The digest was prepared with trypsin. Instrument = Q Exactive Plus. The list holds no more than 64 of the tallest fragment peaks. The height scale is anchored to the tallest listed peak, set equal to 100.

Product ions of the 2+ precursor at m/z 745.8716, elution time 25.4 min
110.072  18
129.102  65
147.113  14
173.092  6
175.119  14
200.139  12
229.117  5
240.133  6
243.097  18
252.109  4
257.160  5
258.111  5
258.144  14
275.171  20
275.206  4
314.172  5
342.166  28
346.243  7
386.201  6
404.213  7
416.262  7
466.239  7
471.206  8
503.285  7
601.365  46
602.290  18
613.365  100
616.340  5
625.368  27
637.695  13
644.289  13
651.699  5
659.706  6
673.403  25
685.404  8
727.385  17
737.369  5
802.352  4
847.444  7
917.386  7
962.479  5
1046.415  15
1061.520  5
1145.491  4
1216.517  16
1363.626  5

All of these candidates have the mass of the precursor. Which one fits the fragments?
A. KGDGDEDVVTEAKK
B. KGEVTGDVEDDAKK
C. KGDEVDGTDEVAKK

C. A count of matched b and y ions gives 5 for A, 5 for B and 11 for C.

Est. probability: 99%
Matched peaks: 129.102 is y1-H2O | 147.113 is y1 | 275.206 is y2 | 346.243 is y3 | 644.289 is b6 | 737.369 is precursor-NH3++ | 802.352 is b8 | 847.444 is y8 | 917.386 is b9 | 962.479 is y9 | 1046.415 is b10 | 1145.491 is b11 | 1216.517 is b12